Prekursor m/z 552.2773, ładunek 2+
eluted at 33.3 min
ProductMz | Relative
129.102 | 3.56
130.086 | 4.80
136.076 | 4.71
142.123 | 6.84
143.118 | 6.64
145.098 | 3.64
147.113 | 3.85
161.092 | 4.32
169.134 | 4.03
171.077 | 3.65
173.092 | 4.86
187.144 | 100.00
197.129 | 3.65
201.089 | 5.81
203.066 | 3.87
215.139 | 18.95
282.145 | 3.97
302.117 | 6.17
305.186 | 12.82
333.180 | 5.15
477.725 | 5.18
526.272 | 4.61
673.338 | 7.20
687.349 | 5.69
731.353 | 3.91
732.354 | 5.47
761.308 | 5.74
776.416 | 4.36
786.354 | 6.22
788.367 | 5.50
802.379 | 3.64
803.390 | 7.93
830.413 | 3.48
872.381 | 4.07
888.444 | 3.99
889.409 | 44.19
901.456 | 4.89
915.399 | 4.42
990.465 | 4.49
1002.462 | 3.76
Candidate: LTTDFGNAEK[Label:13C(6)15N(2)] - 99%
Modified residues: a heavy SILAC label on K10
Calculated monoisotopic mass: 1102.5386 Da
Error: +1.3 ppm
Share of listed intensity explained: 59%
Bonds covered: 5 of 9
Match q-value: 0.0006
Neutral mass: 1102.540 Da
Annotated peaks: 187.144 is a(2), 889.409 is y(8), 215.139 is b(2), 673.338 is y(6), 201.089 is int AE, 788.367 is y(7), 173.092 is int AE-CO, 526.272 is y(5), 990.465 is y(9), 872.381 is y(8)-NH3, 197.129 is b(2)-H2O, 802.379 is b(8)-H2O

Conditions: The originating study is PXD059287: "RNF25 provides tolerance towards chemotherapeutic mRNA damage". Species of origin: Homo sapiens. The sample: strain: HAP1; material: cells; dose: 5 µM; time: 4 hours; extract: diGly (ubiquitin remnant) peptide enrichment. enzyme=trypsin. Measured on Q Exactive Plus (HCD).